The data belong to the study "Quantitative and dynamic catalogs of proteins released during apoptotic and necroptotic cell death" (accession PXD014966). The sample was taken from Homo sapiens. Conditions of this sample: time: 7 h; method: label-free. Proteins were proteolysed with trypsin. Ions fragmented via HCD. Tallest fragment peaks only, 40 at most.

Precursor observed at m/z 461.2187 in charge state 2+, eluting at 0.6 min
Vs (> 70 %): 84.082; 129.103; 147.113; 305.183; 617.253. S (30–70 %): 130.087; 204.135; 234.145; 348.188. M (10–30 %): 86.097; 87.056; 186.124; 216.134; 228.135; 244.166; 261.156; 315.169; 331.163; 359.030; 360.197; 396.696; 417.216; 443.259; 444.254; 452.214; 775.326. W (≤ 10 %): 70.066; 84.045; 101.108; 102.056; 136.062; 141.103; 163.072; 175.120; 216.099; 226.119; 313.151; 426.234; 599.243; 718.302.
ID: ERESDTGK (prob. 0.98)
Elemental formula: C35H60N12O17 | Precursor error: +3.2 ppm | Explained intensity: 63% | Bond coverage: 4 of 7 | Source protein: SWI/SNF complex subunit SMARCC1 (SMARCC1, Q92922) | Residues: 847-854 | Observed mass: 920.423 Da
Ion assignments: [(84.045, "immonium E-H2O"), (84.082, "immonium K-NH3"), (101.108, "immonium K"), (102.056, "a1+"), (129.103, "y1-H2O+"), (130.087, "y1-NH3+"), (147.113, "y1+"), (186.124, "y2-H2O+"), (204.135, "y2+"), (305.183, "y3+"), (396.696, "y7++"), (452.214, "precursor-H2O++"), (599.243, "b5-H2O+"), (617.253, "b5+"), (718.302, "b6+"), (775.326, "b7+")]